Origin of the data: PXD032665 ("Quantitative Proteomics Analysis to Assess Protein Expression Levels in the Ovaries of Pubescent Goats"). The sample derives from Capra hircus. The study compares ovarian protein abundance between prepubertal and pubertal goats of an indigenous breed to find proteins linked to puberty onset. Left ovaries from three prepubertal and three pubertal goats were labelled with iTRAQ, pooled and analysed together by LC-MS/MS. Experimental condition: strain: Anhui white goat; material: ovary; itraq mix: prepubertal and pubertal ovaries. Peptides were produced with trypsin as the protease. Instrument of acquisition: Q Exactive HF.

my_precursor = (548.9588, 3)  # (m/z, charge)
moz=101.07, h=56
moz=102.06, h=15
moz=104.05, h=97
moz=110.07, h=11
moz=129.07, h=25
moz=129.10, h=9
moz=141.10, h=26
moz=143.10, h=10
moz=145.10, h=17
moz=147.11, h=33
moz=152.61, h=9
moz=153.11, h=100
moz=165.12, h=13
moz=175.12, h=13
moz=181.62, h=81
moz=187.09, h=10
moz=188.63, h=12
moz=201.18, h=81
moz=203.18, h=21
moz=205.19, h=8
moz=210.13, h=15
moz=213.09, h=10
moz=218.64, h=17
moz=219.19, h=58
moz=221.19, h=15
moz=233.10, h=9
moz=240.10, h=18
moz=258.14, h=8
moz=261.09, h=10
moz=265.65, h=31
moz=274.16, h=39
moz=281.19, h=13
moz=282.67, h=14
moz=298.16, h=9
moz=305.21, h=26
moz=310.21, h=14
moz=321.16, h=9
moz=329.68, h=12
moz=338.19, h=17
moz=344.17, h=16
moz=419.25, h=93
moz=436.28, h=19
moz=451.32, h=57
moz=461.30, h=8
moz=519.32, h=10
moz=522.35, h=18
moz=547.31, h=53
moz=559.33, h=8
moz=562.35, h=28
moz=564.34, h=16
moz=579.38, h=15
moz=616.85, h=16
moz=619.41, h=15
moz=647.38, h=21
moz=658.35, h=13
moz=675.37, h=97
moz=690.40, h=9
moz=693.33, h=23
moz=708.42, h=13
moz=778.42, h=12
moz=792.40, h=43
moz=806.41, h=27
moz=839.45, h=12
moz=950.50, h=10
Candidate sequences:
1. [+304.2054]-NQQMMEQK[+304.2054] - confident, 99%
Mass error: -2.4 ppm
Matched intensity: 40%
Backbone bonds with an ion: 7 of 7
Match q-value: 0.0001
Residues the ladder does not order: none
Peak labels:
101.07  imm. Q
102.06  imm. E
104.05  imm. M
305.21  cleaved tag
419.25  b1
451.32  y1
519.32  a2
547.31  b2
562.35  y2-NH3
579.38  y2
647.38  a3
658.35  b3-NH3
675.37  b3
690.40  y3-H2O
708.42  y3
778.42  a4
806.41  b4
839.45  y4